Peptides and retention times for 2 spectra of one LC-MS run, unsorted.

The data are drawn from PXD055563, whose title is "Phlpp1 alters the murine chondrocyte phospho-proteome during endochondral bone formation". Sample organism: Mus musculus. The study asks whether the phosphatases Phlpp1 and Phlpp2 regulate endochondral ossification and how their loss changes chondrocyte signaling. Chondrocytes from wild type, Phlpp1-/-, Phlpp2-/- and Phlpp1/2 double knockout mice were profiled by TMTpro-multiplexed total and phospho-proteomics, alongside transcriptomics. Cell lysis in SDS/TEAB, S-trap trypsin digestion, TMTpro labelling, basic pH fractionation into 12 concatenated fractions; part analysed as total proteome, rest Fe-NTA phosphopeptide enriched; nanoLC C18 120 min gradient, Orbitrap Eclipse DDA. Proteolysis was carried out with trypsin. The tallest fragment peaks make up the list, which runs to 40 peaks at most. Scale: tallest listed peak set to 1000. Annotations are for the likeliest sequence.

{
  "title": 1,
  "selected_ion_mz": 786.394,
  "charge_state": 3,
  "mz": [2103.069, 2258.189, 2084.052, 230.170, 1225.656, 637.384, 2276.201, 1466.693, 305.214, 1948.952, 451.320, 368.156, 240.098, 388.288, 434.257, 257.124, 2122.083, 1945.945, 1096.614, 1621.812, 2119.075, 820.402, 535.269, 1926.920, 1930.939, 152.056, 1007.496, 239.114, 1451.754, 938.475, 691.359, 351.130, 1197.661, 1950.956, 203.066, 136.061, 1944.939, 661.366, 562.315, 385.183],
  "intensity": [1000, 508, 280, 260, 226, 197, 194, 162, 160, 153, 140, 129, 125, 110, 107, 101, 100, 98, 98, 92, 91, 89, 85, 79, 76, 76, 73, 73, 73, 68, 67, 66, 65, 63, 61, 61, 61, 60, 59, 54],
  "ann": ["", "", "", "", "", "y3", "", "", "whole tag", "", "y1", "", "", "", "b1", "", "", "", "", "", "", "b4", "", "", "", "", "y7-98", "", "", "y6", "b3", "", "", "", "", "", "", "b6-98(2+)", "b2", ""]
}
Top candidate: [TMTpro]-EQEEK[TMTpro]S[Phospho]GEDGEK[TMTpro] (prob. 99%)
Elution time: 43.0 minutes

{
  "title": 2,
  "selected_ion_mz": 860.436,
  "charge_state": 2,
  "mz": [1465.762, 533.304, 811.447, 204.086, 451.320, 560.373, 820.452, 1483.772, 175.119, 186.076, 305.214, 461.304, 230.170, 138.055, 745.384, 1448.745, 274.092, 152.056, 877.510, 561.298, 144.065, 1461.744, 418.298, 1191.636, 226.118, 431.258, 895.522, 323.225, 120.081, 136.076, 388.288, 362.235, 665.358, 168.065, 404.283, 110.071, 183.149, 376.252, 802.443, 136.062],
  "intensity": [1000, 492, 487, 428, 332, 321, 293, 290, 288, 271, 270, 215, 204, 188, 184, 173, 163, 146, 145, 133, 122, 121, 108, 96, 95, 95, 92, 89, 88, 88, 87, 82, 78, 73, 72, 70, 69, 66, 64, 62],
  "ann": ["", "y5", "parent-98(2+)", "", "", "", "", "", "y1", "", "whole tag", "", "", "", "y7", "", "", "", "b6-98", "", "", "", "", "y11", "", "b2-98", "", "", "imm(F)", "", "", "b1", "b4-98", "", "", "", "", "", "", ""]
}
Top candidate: [TMTpro]-GS[Phospho]FSLVPDSTVAR (prob. 95%)
Elution time: 92.8 minutes